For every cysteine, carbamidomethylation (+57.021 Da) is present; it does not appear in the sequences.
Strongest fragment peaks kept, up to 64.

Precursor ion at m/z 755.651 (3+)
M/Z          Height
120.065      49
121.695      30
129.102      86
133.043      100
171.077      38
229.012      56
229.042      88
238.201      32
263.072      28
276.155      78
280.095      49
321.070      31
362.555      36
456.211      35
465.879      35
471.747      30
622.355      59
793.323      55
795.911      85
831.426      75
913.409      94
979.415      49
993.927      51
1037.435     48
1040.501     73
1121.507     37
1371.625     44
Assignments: {"y1 +T": 120.065, "y2 +C": 280.095, "b9": 1037.435, "b17^2+": 913.409, "int(PGTAE)": 456.211, "imm C(cam)": 133.043}
ID: KSCESNSPFPVHPGTAECCT [90%]
Modifications: only the fixed ones; Bonds covered: 4 of 19; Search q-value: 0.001; Organism: Homo sapiens; Residues whose order the peaks leave open: K1-F9, P10-E17

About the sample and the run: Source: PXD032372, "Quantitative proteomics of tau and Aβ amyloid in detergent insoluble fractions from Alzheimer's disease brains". The sample originates from Homo sapiens. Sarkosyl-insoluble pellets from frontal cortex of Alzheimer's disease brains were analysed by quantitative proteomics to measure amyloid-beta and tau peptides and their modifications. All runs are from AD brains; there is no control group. Sample conditions: material: frontal cortex; clinical group: Alzheimer's disease. The proteins underwent Lys-N digestion. The mass spectrometer used was Orbitrap Eclipse, with HCD as the fragmentation method.